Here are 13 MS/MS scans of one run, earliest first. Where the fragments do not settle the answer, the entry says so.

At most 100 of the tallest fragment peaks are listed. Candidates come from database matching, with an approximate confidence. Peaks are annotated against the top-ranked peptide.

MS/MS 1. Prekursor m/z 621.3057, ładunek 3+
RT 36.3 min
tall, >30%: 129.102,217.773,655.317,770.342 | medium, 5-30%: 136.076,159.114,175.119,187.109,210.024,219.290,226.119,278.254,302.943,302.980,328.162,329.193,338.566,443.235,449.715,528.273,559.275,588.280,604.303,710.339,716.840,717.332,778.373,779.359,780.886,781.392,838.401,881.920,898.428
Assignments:
  655.317 y6
  770.342 y7
  443.235 y4
  329.193 y3
  881.920 y16++
  604.303 b11++
  159.114 a2
  588.280 y16+++
  328.162 y6++
  136.076 Imm-Y
  781.392 y14++ iso1
  187.109 b2
  838.401 y15++
  175.119 y1
  716.840 y13++
  449.715 y8++
  710.339 b13++
  559.275 y15+++
  898.428 y8
  780.886 y14++
Suggested sequence: VSN(deam)KGLNSYKDPDNPGR (confidence 0.60) / VSNKGLN(deam)SYKDPDNPGR (confidence 0.35)
The peaks do not settle the modification site.

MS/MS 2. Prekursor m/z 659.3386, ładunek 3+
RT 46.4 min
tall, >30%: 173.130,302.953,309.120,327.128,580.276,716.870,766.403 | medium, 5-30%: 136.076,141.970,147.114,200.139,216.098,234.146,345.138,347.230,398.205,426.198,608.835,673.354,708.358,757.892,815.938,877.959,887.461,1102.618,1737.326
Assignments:
  716.870 y13++
  766.403 y14++
  327.128 b3-H2O
  426.198 b4-H2O
  147.114 y1
  347.230 y3
  234.146 y2
  1102.618 y10
  815.938 y15++
  708.358 y13-NH3++
  345.138 b3
  757.892 y14-NH3++
  673.354 y12++
  216.098 int. SQ
  608.835 y11++
Suggested sequence: ESQVVSENGQEKVVDLSK at M+1 (confidence 0.99)
Mods: none | Bonds covered: 9 of 17 | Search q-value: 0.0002

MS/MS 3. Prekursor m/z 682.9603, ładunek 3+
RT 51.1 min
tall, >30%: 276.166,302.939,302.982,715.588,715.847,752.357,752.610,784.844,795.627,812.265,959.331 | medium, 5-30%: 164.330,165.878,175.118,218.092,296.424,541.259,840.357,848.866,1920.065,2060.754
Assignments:
  276.166 y2
  784.844 y12++
  848.866 y13++
  175.118 y1
  840.357 y13-NH3++
  541.259 y8++
Suggested sequence: DSFQENEDGYRWQDTR at M+1 (confidence 0.90)
Mods: none | Bonds covered: 5 of 15 | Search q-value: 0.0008

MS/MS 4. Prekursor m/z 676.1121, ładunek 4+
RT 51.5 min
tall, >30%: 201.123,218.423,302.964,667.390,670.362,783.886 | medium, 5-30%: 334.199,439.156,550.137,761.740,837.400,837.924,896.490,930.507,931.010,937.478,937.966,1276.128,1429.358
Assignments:
  667.390 y6
  201.123 b2
  931.010 y19++ iso1
  334.199 y6++
  937.478 b19-H2O++
  930.507 y19++
  937.966 b19-NH3++
  896.490 y9
Suggested sequence: TVAFPSTHPPRTAAPTTASAAPQGPLR at M+1 (confidence 0.60)

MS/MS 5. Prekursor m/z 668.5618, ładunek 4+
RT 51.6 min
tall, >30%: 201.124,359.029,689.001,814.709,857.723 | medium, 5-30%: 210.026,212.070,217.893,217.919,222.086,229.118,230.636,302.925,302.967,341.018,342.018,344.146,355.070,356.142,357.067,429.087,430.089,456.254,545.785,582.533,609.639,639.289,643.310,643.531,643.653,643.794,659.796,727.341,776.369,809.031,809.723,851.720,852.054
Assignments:
  814.709 y20+++
  857.723 y21+++
  201.124 a2
  689.001 y17+++
  229.118 b2
  776.369 y19+++
  643.310 y16+++
  727.341 y18+++
  344.146 b3
  230.636 y3++
  609.639 y15+++
  545.785 y9++
Suggested sequence: VEDFDHTSRESNYFGLSPEERR at M+1 (confidence 0.90)
Mods: none | Bonds covered: 9 of 21 | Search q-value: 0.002

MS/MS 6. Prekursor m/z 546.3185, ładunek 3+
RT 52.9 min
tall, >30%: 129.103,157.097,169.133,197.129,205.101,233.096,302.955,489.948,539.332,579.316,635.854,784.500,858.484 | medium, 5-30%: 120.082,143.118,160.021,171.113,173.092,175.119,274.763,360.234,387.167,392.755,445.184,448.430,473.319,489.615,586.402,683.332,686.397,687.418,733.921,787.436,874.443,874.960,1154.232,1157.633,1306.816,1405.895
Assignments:
  579.316 y11++
  489.948 y14+++ iso1
  784.500 y7
  635.854 y12++
  473.319 y4
  360.234 y3
  392.755 y7++
  143.118 a2
  489.615 y14+++
  175.119 y1
  171.113 b2
  733.921 y14++
  1157.633 y11
  586.402 y5
Suggested sequence: VAPVINN(deam)GSPTILGKR (confidence 0.75) / VAPVIN(deam)NGSPTILGKR (confidence 0.20)
The peaks do not settle the modification site.

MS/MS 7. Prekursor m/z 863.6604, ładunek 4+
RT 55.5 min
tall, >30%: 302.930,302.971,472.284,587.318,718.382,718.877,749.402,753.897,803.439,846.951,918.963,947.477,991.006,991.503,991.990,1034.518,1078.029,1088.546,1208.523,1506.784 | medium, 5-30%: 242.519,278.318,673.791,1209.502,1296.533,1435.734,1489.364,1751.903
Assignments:
  947.477 y19++
  753.897 y14++
  991.503 y20++ iso1
  472.284 y4
  991.006 y20++
  1034.518 y21++
  846.951 y16++
  1506.784 y14
  587.318 y5
  918.963 y18++
  1208.523 b11
  718.382 y13++
  749.402 b6
  1078.029 y22++
  803.439 y15++
  1435.734 y13
Suggested sequence: LTRYSQGDDDGSSSSGGSSVAGSQSTLFKDSPLR at M+2 (confidence 0.85)
Mods: none | Bonds covered: 13 of 33 | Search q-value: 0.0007

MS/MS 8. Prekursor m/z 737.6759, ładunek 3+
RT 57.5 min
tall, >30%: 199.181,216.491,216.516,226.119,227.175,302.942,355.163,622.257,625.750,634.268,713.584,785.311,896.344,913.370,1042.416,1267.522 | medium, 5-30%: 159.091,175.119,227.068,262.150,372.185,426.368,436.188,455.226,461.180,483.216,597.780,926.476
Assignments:
  785.311 y7
  622.257 y6
  226.119 int. PQ
  634.268 y11++
  199.181 a2
  1042.416 y9
  227.175 b2
  355.163 int. PQE
  1267.522 y11
  625.750 y11-NH3++
  913.370 y8
  896.344 y8-NH3
  436.188 y4
  926.476 b9-H2O
Suggested sequence: LLLEETSSAPQEQYGECGEK (confidence 0.90)
Mods: none | Bonds covered: 7 of 19 | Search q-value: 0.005

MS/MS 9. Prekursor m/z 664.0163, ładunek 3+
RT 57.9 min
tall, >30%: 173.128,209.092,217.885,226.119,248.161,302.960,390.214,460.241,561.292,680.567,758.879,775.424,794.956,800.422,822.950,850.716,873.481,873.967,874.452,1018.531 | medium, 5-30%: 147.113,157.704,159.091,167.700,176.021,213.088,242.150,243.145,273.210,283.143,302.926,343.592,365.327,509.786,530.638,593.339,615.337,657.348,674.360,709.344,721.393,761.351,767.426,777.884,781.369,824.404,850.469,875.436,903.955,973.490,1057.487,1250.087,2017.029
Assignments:
  248.161 y2
  226.119 b2-NH3
  460.241 y4
  873.967 y15++
  390.214 b3
  775.424 y7
  800.422 y14++
  561.292 y5
  1018.531 y9
  243.145 b2
  147.113 y1
  657.348 y6-NH3
  674.360 y6
Suggested sequence: NKFYSFALDKTITPDTK at M+1 (confidence 0.99)
Mods: none | Bonds covered: 9 of 16 | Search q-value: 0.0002

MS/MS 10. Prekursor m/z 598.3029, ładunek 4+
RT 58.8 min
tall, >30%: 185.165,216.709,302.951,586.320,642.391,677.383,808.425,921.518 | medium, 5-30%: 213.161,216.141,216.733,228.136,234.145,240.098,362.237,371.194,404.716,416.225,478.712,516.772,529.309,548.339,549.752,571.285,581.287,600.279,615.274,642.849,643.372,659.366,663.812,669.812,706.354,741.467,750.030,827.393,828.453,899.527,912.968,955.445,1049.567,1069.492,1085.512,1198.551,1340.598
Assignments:
  808.425 y7
  677.383 y6
  921.518 y8
  548.339 y5
  549.752 b10++
  1049.567 y9
  234.145 y2
  1340.598 b12
  659.366 y6-H2O
  240.098 b3-NH3
  581.287 y10-NH3++
  404.716 y7++
  516.772 y9-NH3++
  371.194 int. LEQ
  362.237 y3
Suggested sequence: AANQEQRANDLEQIMESVKSK at M+1 (confidence 0.90)
Mods: none | Bonds covered: 8 of 20 | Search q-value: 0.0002

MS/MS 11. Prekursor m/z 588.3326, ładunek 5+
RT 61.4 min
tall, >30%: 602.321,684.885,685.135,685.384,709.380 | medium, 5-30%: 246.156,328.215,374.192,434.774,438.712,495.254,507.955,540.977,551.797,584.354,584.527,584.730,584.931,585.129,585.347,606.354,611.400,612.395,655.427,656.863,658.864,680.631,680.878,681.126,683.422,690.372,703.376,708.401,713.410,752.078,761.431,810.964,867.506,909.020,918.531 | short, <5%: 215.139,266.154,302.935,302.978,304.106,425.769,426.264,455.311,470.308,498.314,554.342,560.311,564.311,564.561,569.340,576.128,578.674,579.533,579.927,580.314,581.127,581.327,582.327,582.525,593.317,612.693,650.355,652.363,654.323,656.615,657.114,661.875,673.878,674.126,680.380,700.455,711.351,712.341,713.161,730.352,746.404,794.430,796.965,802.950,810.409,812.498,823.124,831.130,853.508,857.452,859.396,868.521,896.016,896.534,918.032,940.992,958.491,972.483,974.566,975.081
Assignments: nothing assigned
Suggested sequence: unidentified

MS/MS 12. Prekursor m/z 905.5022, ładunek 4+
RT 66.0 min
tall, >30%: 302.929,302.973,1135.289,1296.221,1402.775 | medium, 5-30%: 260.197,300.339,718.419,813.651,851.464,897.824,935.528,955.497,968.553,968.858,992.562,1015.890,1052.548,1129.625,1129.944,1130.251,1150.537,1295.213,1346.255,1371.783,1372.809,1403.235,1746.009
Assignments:
  1135.289 y32+++
  1295.213 y23++
  1371.783 y12
  718.419 y6
  260.197 y2
  851.464 y15++
  1052.548 y19++
Suggested sequence: TITGNSAAVITPFKLTTEATQTPVSNKKPVFDLK at M+1 (confidence 0.60)

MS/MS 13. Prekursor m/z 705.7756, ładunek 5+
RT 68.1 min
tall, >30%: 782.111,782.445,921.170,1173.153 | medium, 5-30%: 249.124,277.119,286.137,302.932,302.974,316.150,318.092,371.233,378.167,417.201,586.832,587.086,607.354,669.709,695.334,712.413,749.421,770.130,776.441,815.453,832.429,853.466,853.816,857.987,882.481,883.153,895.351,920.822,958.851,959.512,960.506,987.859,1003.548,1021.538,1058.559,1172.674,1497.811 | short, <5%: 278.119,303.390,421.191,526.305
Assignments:
  782.445 y20+++ iso1
  782.111 y20+++
  1172.674 y9
  586.832 y9++
  832.429 y6
  882.481 y23+++
  920.822 y24+++
  749.421 y12++
  318.092 int. DSD
  853.466 y22+++
  1003.548 y17++
  378.167 int. FET
  316.150 int. SLD
Suggested sequence: SVFETSLDSDVPLQAATHKPEVIVKETWLQR at M+1 (confidence 0.85)
Mods: none | Bonds covered: 8 of 30 | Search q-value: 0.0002

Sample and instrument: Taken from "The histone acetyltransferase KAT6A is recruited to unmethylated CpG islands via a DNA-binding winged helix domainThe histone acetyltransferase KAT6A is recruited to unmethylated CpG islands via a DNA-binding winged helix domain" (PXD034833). Organism(s): Homo sapiens. The sample: strain: HEK293; material: cells; extract: FLAG immunoprecipitation. The digest was prepared with trypsin. Instrument: Q Exactive HF, HCD.